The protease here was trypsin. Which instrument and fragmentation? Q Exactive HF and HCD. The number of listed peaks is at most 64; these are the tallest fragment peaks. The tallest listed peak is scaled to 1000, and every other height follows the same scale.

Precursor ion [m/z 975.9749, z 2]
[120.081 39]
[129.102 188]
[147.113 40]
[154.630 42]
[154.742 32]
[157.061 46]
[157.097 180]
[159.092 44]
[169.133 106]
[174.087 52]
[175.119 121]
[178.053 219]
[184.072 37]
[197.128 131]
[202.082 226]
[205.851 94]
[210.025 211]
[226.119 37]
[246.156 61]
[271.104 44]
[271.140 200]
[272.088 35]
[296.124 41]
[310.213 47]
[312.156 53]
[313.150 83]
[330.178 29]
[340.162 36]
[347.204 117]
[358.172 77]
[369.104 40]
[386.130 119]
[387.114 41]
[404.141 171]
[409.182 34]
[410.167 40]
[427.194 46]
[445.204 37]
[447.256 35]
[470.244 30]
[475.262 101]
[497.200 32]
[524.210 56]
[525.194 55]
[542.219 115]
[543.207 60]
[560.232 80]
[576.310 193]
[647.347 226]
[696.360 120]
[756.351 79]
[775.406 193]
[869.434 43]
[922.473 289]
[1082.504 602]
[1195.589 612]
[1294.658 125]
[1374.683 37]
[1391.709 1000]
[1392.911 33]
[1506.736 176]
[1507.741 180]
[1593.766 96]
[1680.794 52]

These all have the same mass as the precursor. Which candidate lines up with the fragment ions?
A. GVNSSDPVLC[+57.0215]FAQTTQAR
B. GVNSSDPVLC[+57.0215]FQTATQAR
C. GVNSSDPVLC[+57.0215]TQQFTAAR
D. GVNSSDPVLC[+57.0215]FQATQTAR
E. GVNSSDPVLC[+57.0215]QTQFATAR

The answer is GVNSSDPVLC[+57.0215]FQATQTAR, option D.

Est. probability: 99%
Peak annotations:
y1: 175.119
y2: 246.156
y3: 347.204
y4: 475.262
y5: 576.310
y6: 647.347
y7: 775.406
y8: 922.473
y9: 1082.504
y10: 1195.589
y11: 1294.658
y12: 1391.709
y12^2: 696.360
y13: 1506.736
y14: 1593.766
y15: 1680.794
b2: 157.097
b3: 271.140
b4: 358.172
b5: 445.204
b6: 560.232
b8: 756.351
b9: 869.434
y3-17: 330.178
y12-17: 1374.683
b4-18: 340.162
b5-18: 427.194
b6-18: 542.219
b6-17: 543.207
a2: 129.102
int PV-28: 169.133
int NS-28: 174.087
int NS-18: 184.072
int PV: 197.128
int NS: 202.082
int PVL: 310.213
int DPV: 312.156
int NSSD: 404.141
int PVLC[+57.0215]: 470.244
F immonium: 120.081
y13 13C: 1507.741